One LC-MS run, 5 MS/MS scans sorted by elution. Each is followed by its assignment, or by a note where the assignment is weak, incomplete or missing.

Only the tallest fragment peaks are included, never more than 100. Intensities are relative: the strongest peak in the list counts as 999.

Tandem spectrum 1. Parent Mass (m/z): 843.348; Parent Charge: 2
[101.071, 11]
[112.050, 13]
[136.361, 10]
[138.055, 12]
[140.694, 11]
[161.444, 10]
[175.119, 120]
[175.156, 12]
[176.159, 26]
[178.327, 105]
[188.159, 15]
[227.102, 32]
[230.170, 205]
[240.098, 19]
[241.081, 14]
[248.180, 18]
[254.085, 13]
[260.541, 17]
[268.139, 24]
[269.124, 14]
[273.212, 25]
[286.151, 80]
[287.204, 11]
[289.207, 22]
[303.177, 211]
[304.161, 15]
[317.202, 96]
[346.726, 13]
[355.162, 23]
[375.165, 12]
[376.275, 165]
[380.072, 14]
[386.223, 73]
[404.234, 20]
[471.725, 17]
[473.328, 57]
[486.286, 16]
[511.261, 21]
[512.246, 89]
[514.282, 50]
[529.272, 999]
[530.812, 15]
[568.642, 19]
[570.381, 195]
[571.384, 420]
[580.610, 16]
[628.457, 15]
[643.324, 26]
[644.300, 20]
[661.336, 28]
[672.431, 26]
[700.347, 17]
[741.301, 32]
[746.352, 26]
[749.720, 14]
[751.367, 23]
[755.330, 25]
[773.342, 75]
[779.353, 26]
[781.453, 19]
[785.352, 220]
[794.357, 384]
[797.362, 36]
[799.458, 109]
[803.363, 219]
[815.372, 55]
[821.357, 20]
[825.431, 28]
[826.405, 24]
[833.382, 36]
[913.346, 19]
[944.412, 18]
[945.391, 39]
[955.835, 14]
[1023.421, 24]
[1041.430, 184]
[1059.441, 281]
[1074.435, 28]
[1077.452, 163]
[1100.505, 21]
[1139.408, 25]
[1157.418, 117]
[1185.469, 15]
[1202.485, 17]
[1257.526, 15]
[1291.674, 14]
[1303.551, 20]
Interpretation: [TMT6plex]-SS[Phospho]QEGDEDPEQR (confident, 98%)
Peak identities:
529.272: y4
794.357: p-H3PO4++
1059.441: b8-H3PO4
303.177: y2
230.170: whole tag
175.119: y1
1157.418: b8
317.202: b1
512.246: y4-NH3
286.151: y2-NH3
773.342: y6
386.223: b2-H3PO4
815.372: b6-H3PO4
514.282: b3-H3PO4
945.391: y8
741.301: b4
227.102: internal-PE
1074.435: y9
643.324: b4-H3PO4
755.330: y6-H2O
1139.408: b8-H2O
355.162: internal-PEQ
289.207: a1
511.261: y4-H2O
644.300: y5
913.346: b6
944.412: b7-H3PO4
1202.485: y10
700.347: b5-H3PO4
1185.469: y10-NH3
101.071: Q immonium

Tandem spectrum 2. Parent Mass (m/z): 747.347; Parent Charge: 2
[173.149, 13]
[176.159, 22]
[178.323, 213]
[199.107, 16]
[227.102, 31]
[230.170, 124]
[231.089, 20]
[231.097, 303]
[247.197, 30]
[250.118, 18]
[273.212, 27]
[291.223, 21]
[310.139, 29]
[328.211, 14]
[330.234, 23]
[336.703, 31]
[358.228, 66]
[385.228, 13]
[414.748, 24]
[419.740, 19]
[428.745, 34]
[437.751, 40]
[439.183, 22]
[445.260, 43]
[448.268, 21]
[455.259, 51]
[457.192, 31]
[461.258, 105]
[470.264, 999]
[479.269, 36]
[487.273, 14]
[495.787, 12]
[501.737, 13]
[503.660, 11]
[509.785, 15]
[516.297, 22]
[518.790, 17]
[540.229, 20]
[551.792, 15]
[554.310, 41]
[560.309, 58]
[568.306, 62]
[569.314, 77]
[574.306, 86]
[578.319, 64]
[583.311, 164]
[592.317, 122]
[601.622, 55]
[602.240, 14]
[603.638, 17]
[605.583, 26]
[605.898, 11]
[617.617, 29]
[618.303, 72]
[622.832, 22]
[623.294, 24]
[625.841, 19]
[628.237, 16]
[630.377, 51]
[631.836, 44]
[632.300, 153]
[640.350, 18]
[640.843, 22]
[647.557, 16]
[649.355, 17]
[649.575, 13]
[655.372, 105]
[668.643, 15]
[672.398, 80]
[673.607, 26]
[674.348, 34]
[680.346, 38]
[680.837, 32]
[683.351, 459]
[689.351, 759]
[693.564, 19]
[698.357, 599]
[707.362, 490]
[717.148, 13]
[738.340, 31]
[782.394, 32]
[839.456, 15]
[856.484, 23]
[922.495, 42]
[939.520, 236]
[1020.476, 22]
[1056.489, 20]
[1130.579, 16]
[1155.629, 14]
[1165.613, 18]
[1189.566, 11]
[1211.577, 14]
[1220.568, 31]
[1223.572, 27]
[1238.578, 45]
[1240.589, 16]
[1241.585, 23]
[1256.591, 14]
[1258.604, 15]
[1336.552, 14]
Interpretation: [TMT6plex]-QSARPST[Phospho]PEPD (confident, 99%)
Peak identities:
470.264: b7-H3PO4++
698.357: p-H3PO4++
231.097: y2
939.520: b7-H3PO4
583.311: b9-H3PO4++
632.300: b9++
230.170: whole tag
655.372: b4-NH3
672.398: b4
358.228: b1
631.836: b10-H3PO4++
445.260: b2
428.745: b6++
227.102: internal-PE
738.340: p-H2O++
457.192: y4
623.294: b9-H2O++
330.234: a1
856.484: b6
516.297: b3
439.183: y4-H2O
1020.476: b7-NH3
540.229: y5-H3PO4
419.740: b6-H2O++
1165.613: b9-H3PO4
518.790: b8-H3PO4++
199.107: internal-PE-CO
839.456: b6-NH3
385.228: b5++

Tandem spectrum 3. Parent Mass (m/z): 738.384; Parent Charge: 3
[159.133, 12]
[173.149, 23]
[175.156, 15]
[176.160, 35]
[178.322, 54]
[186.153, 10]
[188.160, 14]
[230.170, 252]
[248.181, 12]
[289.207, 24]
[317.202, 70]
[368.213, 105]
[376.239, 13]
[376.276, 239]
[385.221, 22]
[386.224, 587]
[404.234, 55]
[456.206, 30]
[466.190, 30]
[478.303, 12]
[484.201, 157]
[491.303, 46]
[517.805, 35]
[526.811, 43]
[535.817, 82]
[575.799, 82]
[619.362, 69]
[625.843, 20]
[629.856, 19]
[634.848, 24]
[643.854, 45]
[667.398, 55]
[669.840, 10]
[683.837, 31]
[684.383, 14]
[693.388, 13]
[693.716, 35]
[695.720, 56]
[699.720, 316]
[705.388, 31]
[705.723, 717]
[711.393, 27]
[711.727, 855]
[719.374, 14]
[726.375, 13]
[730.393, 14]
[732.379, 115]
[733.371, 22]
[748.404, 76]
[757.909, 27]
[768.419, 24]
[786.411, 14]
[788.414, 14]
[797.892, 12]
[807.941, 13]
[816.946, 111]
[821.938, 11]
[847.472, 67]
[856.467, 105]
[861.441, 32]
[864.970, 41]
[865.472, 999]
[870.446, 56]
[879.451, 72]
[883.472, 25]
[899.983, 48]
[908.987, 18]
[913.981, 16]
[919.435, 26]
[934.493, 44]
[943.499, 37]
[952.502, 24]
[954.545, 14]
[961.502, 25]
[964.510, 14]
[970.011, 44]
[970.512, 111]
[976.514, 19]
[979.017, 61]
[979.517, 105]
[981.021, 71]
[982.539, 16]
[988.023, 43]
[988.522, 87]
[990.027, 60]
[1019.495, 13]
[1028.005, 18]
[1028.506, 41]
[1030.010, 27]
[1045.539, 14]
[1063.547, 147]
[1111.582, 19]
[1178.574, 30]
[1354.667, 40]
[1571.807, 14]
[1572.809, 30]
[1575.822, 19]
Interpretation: [TMT6plex]-SSPPK[TMT6plex]DS[Phospho]EVEQN[Deamidated]K[TMT6plex] (likely, 80%)
Peak identities:
705.723: p-H3PO4+++
386.224: b2-H2O
230.170: whole tag
376.276: y1
732.379: p-H2O+++
856.467: y11-H3PO4++
535.817: b6++
748.404: y4
317.202: b1
619.362: y3
847.472: y5
870.446: b12-H3PO4++
404.234: b2
667.398: internal-PPK[TMT6plex]D
899.983: y12-H3PO4++
491.303: y2
526.811: b6-H2O++
683.837: b8++
919.435: b12++
634.848: b8-H3PO4++
289.207: a1
733.371: b9++
976.514: y6
1045.539: y7-H3PO4
684.383: b9-H3PO4++
730.393: y4-H2O
376.239: a2
807.941: y10-H3PO4++
797.892: b10++
478.303: b5++

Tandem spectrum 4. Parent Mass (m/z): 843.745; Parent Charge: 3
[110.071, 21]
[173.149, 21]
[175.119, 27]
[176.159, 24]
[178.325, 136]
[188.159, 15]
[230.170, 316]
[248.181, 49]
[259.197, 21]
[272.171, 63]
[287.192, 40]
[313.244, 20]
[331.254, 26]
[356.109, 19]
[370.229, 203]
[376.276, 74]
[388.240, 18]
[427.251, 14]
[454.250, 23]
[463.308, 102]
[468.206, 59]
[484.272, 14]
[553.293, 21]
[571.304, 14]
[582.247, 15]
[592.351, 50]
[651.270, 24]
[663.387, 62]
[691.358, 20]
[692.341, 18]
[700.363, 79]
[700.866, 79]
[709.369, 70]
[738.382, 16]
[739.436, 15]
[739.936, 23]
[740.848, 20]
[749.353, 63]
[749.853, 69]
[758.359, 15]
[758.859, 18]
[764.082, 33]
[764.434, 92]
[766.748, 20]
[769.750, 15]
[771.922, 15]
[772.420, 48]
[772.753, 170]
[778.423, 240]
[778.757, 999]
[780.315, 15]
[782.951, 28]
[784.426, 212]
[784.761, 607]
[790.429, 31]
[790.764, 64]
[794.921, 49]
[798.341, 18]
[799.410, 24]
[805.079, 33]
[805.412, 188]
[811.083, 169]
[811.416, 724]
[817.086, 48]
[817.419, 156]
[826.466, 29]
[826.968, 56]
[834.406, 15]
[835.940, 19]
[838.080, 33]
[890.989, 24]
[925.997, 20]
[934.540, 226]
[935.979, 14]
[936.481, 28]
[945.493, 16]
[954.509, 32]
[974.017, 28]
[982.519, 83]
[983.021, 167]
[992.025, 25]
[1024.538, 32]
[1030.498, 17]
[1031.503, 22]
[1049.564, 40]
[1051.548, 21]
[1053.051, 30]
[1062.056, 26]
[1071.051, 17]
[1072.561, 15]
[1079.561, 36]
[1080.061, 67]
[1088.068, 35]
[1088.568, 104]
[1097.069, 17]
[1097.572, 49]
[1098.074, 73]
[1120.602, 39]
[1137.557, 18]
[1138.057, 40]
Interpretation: [TMT6plex]-GT[Phospho]GGS[Phospho]ESSK[TMT6plex]AN[Deamidated]GLTAESK[TMT6plex] (probable, 90%)
Peak identities:
230.170: whole tag
934.540: y7
370.229: b2-H3PO4
811.083: p-H3PO4+++
983.021: y16-H3PO4++ M+1
463.308: y2
764.434: y5
982.519: y16-H3PO4++
376.276: y1
749.853: b11-H3PO4++ M+1
749.353: b11-H3PO4++
663.387: y4
468.206: b2
826.968: y12++ M+1
592.351: y3
1049.564: y8
287.192: b1
1120.602: y9
826.466: y12++
782.951: y11++
651.270: b5-H3PO4
890.989: y13++
739.936: y10++ M+1
1031.503: y16++
259.197: a1
798.341: b11++
739.436: y10++
780.315: b6-H3PO4
834.406: b13-H3PO4++
582.247: b4
484.272: b4-H3PO4
427.251: b3-H3PO4

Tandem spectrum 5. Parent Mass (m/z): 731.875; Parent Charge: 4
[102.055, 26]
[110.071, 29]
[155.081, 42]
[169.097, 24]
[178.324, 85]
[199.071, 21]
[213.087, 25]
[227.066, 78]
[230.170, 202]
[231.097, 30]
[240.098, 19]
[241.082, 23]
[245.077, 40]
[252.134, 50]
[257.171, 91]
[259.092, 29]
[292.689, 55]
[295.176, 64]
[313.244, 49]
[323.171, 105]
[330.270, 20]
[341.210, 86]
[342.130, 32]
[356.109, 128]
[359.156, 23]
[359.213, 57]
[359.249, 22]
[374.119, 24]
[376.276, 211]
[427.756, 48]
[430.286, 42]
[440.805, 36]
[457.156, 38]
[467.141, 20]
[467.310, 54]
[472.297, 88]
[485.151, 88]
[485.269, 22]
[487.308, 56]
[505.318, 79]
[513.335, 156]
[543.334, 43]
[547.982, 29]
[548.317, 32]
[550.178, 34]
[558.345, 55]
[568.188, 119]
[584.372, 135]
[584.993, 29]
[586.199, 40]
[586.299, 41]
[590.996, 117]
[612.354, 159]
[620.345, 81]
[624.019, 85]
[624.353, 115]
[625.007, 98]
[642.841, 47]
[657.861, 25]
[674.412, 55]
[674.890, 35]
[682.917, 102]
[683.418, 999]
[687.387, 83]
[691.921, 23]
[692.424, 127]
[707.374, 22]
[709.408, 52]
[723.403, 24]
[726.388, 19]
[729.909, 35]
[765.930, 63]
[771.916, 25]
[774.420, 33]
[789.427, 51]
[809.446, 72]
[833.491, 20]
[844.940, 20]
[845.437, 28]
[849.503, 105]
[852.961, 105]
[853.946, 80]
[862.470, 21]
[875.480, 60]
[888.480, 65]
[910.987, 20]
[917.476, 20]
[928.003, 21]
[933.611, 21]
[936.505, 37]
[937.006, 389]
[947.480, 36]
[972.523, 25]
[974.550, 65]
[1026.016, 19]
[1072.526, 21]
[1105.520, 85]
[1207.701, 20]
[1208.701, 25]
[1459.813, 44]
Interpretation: [TMT6plex]-EIAS[Phospho]PPC[Methylthio]VEK[TMT6plex]LSDDGNVAHK[TMT6plex] selected as M+2 (confident, 98%)
Peak identities:
376.276: y1
230.170: whole tag
612.354: b4-H3PO4
513.335: y2
584.372: y3
590.996: y12+++
624.353: y13+++ M+1
257.171: y2++
472.297: b2
624.019: y13+++
359.213: b1
292.689: y3++
709.408: b5-H3PO4
427.756: y6++
642.841: y10++
543.334: b3
586.299: y9++
548.317: y11+++ M+1
110.071: H immonium
547.982: y11+++
102.055: E immonium
485.269: y7++
359.249: y1-NH3

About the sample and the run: Biological source: Mus musculus. The study asks how the natural compound Corylin delays aging in mice, using proteome, phosphoproteome and lysine acetylome profiling of quadriceps, kidney and liver from male and female mice. Young, aged, and aged Corylin-treated mice are compared, with samples multiplexed by TMT 10-plex labeling alongside a pooled reference channel. These runs are the phosphoproteome part. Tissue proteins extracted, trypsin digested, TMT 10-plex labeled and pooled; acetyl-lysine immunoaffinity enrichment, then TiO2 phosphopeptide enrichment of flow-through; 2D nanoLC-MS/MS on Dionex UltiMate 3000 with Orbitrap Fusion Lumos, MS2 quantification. Conditions of this sample: strain: C57BL/6J; material: quadriceps muscle; extract: TiO2 phosphopeptide enrichment (acetyl-lysine flow-through); sex: male; mixed groups: young, aged, aged + Corylin, pooled reference. Cleavage enzyme: trypsin. MS instrument: Orbitrap Fusion Lumos.